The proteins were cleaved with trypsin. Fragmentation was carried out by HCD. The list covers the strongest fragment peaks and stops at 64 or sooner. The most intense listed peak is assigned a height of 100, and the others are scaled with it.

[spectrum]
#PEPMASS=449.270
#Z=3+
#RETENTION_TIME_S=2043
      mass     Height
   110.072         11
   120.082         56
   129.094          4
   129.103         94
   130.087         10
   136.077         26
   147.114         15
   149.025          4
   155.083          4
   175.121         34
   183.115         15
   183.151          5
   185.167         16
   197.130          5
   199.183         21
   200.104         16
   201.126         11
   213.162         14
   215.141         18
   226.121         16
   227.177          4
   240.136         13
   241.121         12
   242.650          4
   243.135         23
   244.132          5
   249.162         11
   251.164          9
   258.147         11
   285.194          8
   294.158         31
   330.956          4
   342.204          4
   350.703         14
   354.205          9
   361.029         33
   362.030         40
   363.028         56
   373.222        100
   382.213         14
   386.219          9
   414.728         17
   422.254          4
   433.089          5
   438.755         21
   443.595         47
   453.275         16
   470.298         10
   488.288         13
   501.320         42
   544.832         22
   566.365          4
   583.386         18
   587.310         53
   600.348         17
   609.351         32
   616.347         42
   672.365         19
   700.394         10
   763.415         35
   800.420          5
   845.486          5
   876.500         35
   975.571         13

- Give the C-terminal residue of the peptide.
  That is arginine (R).

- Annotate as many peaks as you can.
  175.12 → y1
373.22 → y3
501.32 → y4
251.16 → y4++
616.35 → y5
763.42 → y6
382.21 → y6++
876.50 → y7
438.76 → y7++
975.57 → y8
488.29 → y8++
544.83 → y9++
609.35 → y10++
258.15 → b2
470.30 → b4
583.39 → b5
845.49 → b7
242.65 → y4-NH3++
600.35 → y10-H2O++
240.14 → b2-H2O
241.12 → b2-NH3
354.21 → b3-NH3
453.28 → b4-NH3
566.37 → b5-NH3
414.73 → b7-NH3++
443.60 → prec-NH3+++
185.17 → internal IV-CO
213.16 → internal IV
215.14 → internal EI-CO
243.14 → internal EI
244.13 → internal DK
342.20 → internal EIV
120.08 → Imm-F

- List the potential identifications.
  {"KEIVLFDKPTR": "very strong, 99%"}

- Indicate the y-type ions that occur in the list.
  y1, y3, y4, y5, y6, y7, y8, y9 and y10.